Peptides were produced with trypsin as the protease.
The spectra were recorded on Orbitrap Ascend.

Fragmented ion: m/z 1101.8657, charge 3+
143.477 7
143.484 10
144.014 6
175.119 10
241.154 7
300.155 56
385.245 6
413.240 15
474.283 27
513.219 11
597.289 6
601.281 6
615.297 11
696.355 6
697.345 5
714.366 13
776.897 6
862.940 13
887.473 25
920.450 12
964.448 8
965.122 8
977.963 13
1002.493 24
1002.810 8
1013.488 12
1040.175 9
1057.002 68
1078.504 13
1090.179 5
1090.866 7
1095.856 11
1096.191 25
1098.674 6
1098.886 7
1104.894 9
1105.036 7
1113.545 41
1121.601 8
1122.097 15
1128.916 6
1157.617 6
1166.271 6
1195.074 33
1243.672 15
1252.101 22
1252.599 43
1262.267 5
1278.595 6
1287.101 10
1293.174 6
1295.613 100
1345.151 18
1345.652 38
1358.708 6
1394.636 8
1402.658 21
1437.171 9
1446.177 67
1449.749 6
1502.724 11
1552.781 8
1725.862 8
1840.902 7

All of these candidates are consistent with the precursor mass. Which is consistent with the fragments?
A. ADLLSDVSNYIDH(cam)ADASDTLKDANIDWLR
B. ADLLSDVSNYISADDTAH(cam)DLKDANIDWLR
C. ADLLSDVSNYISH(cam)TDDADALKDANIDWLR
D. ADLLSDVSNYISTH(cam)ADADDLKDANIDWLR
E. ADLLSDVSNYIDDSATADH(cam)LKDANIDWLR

ADLLSDVSNYISADDTAH(cam)DLKDANIDWLR, option B.

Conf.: probable, 85%
What each peak is:
ion	m/z
y(1) +R	175.119
y(3) +WL	474.283
y(7)	887.473
y(8) +D	1002.493
y(10) +LK	1243.672
y(11) +D	1358.708
y(12) +H(cam)	1552.781
y(12)^2+	776.897
y(14)^2+ +TA	862.940
y(15)^2+ +D	920.450
y(16)^2+ +D	977.963
y(17)^2+ +A	1013.488
y(18)^2+ +S	1057.002
y(19)^2+ +I	1113.545
y(20)^2+ +Y	1195.074
y(21)^2+ +N	1252.101
y(22)^2+ +S	1295.613
y(23)^2+ +V	1345.151
y(24)^2+ +D	1402.658
y(25)^2+ +S	1446.177
y(26)^2+ +L	1502.724
b(3) +ADL	300.155
b(4) +L	413.240
b(6) +SD	615.297
b(7) +V	714.366
b(10) +SNY	1078.504
y(19)-17^2+	1105.036
y(22)-17^2+	1287.101
y(25)-18^2+	1437.171
b(6)-18	597.289
b(7)-18	696.355
a(4)	385.245
p-18^3+	1095.856
p-17^3+	1096.191
y(21)^2+ isotope	1252.599
y(23)^2+ isotope	1345.652